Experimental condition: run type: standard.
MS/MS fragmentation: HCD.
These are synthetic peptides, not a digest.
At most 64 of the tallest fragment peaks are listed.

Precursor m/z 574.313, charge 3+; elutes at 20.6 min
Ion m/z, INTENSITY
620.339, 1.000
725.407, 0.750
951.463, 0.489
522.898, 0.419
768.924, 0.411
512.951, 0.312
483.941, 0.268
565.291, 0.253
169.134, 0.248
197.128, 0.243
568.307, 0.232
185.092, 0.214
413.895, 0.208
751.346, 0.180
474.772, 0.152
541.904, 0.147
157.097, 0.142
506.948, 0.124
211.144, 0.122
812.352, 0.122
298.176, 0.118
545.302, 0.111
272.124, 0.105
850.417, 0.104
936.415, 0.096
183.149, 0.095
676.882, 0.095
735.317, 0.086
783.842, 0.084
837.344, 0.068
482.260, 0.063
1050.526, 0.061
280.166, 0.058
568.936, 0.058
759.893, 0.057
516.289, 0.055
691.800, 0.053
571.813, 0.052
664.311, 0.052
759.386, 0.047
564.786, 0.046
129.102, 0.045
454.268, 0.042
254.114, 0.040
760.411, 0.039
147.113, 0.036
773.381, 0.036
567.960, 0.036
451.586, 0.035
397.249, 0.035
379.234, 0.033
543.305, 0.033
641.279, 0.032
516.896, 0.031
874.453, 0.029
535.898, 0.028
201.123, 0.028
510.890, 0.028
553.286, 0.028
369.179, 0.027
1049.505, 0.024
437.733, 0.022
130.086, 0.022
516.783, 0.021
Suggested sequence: SPSPLPGHPPAPARSPR, very strong, 99%
Modified residues: none
Residues whose order the peaks leave open: P9-R17
Fragment annotation:
m/z 620.339: y12++
m/z 725.407: y14++
m/z 768.924: y15++
m/z 512.951: y15+++
m/z 483.941: y14+++
m/z 185.092: b2
m/z 474.772: y9++
m/z 157.097: a2
m/z 211.144: int PL
m/z 298.176: int SPL
m/z 545.302: y16+++
m/z 272.124: b3
m/z 183.149: int PL-CO
m/z 676.882: y13++
m/z 482.260: b5
m/z 280.166: int SPL-H2O
m/z 571.813: y11++
m/z 454.268: a5
m/z 254.114: b3-H2O
m/z 760.411: y15-NH3++
m/z 543.305: y10++
m/z 369.179: b4